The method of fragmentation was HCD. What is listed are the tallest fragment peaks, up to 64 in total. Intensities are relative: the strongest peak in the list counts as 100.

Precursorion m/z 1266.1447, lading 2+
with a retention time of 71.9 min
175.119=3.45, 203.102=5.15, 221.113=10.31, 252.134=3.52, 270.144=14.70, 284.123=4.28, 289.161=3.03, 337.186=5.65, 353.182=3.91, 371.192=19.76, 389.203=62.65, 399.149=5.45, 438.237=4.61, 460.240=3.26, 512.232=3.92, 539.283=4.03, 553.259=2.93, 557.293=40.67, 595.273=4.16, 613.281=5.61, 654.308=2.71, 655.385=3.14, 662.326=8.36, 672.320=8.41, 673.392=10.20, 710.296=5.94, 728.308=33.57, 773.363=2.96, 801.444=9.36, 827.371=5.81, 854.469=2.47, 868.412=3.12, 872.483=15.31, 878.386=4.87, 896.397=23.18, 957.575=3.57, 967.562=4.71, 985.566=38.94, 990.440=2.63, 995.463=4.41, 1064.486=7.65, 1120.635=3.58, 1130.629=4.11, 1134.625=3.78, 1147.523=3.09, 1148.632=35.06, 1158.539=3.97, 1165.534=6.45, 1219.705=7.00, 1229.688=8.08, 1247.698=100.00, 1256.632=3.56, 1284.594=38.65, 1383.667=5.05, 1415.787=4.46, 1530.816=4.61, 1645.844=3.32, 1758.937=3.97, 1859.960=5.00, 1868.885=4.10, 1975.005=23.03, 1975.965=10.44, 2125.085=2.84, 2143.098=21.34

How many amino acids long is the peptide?
It contains 25 residues.

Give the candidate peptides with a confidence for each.
KGSITSVQAIYVPADDLTDPAPATT
Reliability: 0.99

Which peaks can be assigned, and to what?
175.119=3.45 ?, 203.102=5.15 y2-H2O, 221.113=10.31 y2, 252.134=3.52 int(PAT-H2O), 270.144=14.70 int(PAT), 284.123=4.28 int(PAD), 289.161=3.03 ?, 337.186=5.65 int(PAPA), 353.182=3.91 ?, 371.192=19.76 y4-H2O, 389.203=62.65 y4, 399.149=5.45 int(PADD), 438.237=4.61 int(PAPAT), 460.240=3.26 y5, 512.232=3.92 int(PADDL), 539.283=4.03 y6-H2O, 553.259=2.93 ?, 557.293=40.67 y6, 595.273=4.16 ?, 613.281=5.61 int(PADDLT), 654.308=2.71 y7-H2O, 655.385=3.14 ?, 662.326=8.36 ?, 672.320=8.41 y7, 673.392=10.20 b7, 710.296=5.94 ?, 728.308=33.57 ?, 773.363=2.96 y8, 801.444=9.36 b8, 827.371=5.81 ?, 854.469=2.47 b9-H2O, 868.412=3.12 ?, 872.483=15.31 b9, 878.386=4.87 ?, 896.397=23.18 ?, 957.575=3.57 a10, 967.562=4.71 b10-H2O, 985.566=38.94 b10, 990.440=2.63 ?, 995.463=4.41 ?, 1064.486=7.65 ?, 1120.635=3.58 a11, 1130.629=4.11 b11-H2O, 1134.625=3.78 ?, 1147.523=3.09 ?, 1148.632=35.06 b11, 1158.539=3.97 ?, 1165.534=6.45 ?, 1219.705=7.00 a12, 1229.688=8.08 b12-H2O, 1247.698=100.00 b12, 1256.632=3.56 ?, 1284.594=38.65 y13, 1383.667=5.05 y14, 1415.787=4.46 b14, 1530.816=4.61 b15, 1645.844=3.32 b16, 1758.937=3.97 b17, 1859.960=5.00 b18, 1868.885=4.10 ?, 1975.005=23.03 b19, 1975.965=10.44 ?, 2125.085=2.84 b21-H2O, 2143.098=21.34 b21

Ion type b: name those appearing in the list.
b7, b8, b9, b10, b11, b12, b14, b15, b16, b17, b18, b19 and b21.